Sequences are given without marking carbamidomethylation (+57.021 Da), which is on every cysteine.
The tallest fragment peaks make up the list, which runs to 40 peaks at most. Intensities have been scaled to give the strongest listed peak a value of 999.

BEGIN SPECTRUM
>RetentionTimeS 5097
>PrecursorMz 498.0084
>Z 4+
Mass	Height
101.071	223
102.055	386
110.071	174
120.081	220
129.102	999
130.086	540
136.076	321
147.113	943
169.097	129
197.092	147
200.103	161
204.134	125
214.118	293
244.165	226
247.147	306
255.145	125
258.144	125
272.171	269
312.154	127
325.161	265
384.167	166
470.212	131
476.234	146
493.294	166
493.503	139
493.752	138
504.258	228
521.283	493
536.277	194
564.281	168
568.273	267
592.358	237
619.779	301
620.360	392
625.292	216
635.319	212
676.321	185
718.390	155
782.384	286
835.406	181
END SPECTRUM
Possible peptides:
1. QGRPVVICDKEDTETIK with an M+1 precursor 90%
Mods: only the fixed ones; Molecular formula: C83H142N24O30S; Matched intensity: 52%; Cleavages seen: 4 of 16; Protein match: Glutamine--fructose-6-phosphate aminotransferase [isomerizing] 1 (GFPT1, Q06210); Protein positions: 631-647
Marked peaks: 101.071 (a1); 102.055 (Imm-E); 129.102 (y1-18); 130.086 (y1-17); 147.113 (y1); 325.161 (b3-17); 493.503 (p-17(4+)); 493.752 (p-17(4+)+i); 504.258 (b9-18(2+)); 521.283 (b5-17); 619.779 (y10(2+)); 620.360 (b6-17); 676.321 (y11(2+)); 835.406 (y7)

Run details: Species of origin: Homo sapiens. Sample details: material: cell line; strain: TYKNUCP. Digested with trypsin. Method used for fragmentation: HCD.